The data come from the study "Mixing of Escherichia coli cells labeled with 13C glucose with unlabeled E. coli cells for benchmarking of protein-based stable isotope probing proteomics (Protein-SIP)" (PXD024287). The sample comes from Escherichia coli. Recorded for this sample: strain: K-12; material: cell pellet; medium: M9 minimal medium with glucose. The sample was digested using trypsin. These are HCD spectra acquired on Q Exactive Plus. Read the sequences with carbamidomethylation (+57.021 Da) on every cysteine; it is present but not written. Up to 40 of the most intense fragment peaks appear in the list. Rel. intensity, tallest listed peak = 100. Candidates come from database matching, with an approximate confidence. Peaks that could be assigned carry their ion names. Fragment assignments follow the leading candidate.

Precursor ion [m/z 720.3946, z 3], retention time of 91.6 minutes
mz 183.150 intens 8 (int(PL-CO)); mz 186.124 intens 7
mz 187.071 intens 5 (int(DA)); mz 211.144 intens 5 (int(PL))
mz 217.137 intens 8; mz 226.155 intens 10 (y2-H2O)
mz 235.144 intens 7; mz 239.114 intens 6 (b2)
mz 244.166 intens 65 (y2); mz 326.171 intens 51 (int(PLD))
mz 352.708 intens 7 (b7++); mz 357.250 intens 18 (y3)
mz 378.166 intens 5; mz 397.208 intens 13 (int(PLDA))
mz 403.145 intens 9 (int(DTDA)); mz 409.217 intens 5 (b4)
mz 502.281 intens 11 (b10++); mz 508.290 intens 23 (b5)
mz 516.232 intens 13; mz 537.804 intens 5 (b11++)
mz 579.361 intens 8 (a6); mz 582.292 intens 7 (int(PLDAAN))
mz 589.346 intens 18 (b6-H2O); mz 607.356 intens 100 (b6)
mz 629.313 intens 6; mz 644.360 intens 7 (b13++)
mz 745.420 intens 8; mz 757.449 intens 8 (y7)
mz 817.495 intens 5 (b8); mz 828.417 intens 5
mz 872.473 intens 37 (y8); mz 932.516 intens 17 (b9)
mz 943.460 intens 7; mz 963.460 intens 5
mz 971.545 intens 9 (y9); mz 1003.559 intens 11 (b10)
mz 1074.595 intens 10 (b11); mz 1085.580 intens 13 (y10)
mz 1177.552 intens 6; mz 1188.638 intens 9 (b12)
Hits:
1. HTGLVVPLDAANVDTDAIIPK (very high)
Calculated mass: 2158.1634 Da
Intensity explained: 87%
Backbone bonds with an ion: 14 of 20
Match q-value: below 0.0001
Organism: Escherichia coli
Measured neutral mass: 2158.162 Da